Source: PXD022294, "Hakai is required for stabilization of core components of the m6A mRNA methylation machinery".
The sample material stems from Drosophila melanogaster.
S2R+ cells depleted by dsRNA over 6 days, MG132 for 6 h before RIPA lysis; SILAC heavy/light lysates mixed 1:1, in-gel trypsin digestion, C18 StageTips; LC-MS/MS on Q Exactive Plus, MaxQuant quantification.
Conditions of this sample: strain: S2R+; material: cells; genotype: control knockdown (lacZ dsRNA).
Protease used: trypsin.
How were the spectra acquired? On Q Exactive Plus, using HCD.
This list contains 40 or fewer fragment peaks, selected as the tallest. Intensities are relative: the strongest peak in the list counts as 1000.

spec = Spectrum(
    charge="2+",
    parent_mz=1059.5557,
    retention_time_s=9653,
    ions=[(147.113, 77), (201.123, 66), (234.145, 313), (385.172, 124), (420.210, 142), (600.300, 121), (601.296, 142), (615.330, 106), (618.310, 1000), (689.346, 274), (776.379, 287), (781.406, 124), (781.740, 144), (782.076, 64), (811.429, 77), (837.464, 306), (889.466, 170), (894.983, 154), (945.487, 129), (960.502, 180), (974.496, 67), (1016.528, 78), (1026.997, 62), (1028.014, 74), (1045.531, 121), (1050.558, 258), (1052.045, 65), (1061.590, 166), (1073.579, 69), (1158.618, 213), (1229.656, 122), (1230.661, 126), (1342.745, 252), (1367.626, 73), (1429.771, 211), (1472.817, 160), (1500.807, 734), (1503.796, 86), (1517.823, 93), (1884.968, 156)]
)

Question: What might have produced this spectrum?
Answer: SLEDRPIYALALSAPTGESK
Estimated confidence: very high
Not ruled out: none close

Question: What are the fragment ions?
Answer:
ion	m/z
y1	147.113
b2	201.123
y2	234.145
int. PTGE	385.172
y4	420.210
y6-18	600.300
b5	601.296
b11^2+	615.330
y6	618.310
y7	689.346
y8	776.379
b7	811.429
y16^2+	837.464
y9	889.466
y17^2+	894.983
y10	960.502
b8	974.496
b9	1045.531
precursor-18^2+	1050.558
y11	1073.579
b10	1158.618
b11	1229.656
b11 isotope	1230.661
b12	1342.745
b13	1429.771
a14	1472.817
b14	1500.807
y15	1517.823
b18	1884.968

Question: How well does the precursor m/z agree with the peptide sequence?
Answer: Using the theoretical m/z of 1059.5575, one obtains an error of -1.7 ppm.

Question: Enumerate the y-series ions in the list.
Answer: y1, y2, y4, y6, y7, y8, y9, y10, y11, y15, y16 and y17.

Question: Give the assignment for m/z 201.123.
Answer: Peak at m/z 201.123, assigned b2: the first 2 residues (SL), charge 1+.

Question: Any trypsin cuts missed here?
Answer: Zero.